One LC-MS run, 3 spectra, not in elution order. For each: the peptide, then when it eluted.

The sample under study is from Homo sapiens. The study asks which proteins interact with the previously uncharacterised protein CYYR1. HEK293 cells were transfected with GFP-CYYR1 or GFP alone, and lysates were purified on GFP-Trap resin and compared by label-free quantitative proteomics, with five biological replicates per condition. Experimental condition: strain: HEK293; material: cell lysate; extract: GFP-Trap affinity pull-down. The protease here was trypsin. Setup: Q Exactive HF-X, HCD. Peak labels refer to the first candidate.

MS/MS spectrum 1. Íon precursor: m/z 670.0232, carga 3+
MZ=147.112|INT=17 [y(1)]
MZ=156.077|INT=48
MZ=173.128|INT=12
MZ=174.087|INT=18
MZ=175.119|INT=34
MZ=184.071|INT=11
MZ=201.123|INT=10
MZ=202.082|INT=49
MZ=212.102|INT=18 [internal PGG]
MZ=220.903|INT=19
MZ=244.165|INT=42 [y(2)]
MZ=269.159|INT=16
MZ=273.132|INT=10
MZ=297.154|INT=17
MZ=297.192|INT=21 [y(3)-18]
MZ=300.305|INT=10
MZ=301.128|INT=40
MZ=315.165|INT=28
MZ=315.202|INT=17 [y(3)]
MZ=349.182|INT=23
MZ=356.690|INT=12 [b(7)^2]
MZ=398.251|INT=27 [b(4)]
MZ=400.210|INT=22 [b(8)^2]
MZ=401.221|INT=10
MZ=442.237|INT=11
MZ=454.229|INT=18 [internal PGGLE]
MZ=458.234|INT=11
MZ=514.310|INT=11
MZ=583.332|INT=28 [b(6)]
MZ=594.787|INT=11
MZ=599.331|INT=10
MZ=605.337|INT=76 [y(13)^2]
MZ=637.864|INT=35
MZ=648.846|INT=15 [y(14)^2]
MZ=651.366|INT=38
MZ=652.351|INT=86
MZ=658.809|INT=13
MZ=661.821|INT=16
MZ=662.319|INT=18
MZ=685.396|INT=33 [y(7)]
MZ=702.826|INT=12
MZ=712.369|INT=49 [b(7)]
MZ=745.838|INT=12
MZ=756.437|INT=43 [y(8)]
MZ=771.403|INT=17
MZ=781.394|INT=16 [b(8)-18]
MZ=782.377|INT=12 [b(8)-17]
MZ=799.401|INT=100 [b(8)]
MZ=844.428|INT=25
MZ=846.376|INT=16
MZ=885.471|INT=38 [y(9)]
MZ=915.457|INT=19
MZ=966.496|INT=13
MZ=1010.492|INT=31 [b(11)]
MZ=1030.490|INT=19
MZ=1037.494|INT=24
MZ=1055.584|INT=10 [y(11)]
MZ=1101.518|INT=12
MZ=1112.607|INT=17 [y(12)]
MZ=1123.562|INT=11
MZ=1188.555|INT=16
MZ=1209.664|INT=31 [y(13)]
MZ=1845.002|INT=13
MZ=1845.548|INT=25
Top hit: RAAVGQESPGGLEAGNAKAPK (confident)
RT (min): 25.5

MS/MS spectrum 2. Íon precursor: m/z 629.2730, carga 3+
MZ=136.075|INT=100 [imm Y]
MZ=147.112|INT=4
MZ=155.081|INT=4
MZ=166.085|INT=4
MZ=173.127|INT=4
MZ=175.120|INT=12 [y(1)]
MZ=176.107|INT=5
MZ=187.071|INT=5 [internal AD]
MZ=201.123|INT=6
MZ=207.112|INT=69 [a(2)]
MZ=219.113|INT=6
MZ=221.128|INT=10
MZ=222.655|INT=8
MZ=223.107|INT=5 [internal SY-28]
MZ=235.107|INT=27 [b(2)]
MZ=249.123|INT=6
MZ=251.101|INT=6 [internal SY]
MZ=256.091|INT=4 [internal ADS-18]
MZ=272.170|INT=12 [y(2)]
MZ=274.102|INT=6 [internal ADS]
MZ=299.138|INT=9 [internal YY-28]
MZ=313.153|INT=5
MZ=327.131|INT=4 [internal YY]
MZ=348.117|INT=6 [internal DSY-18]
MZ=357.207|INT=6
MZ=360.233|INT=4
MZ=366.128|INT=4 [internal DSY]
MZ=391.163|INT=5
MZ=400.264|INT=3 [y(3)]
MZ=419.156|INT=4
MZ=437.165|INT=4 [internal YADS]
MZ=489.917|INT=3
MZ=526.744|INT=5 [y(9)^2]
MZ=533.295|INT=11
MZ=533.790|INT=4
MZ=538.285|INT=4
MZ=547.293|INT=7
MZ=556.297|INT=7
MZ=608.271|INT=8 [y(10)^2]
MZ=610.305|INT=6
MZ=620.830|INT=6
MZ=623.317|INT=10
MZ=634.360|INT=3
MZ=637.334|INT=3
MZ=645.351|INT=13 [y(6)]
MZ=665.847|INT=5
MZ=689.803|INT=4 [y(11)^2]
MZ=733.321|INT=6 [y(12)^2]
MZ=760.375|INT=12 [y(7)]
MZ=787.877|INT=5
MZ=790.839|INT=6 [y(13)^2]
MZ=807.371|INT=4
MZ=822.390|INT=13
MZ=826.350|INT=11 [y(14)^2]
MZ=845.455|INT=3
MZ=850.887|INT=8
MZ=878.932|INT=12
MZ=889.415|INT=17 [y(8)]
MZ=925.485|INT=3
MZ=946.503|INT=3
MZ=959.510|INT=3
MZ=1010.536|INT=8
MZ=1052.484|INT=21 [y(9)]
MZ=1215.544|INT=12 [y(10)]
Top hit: AYADSYYYEDGGMKPR (confident)
RT (min): 42.5

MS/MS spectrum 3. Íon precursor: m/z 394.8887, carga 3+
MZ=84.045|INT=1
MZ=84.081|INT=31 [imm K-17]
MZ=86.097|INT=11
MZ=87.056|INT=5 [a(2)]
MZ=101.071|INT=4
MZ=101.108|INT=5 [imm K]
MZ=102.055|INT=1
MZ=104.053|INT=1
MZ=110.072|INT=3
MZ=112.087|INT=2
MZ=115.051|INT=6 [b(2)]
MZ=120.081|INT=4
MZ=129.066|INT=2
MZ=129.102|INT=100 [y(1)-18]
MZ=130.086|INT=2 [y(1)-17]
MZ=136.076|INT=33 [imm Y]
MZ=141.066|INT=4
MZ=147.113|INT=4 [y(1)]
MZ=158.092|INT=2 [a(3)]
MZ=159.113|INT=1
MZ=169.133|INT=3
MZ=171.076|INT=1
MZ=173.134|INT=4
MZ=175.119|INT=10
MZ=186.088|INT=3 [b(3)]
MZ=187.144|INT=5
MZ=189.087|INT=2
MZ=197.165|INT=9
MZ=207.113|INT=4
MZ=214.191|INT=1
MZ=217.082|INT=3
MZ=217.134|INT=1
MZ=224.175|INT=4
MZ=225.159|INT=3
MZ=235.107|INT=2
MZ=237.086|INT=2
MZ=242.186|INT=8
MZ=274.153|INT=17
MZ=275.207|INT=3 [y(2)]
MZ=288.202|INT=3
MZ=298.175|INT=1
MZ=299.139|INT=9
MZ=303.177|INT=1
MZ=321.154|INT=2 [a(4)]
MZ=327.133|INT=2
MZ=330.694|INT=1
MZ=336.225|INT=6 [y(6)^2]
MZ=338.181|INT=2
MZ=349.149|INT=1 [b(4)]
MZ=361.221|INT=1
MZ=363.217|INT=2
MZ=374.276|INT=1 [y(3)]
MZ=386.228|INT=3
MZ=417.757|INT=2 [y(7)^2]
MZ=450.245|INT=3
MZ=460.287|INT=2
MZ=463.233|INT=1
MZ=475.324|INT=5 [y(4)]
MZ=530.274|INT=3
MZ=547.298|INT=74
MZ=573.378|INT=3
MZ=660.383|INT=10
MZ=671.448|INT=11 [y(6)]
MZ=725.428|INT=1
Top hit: GGAYYPVTVKK (confident)
RT (min): 29.3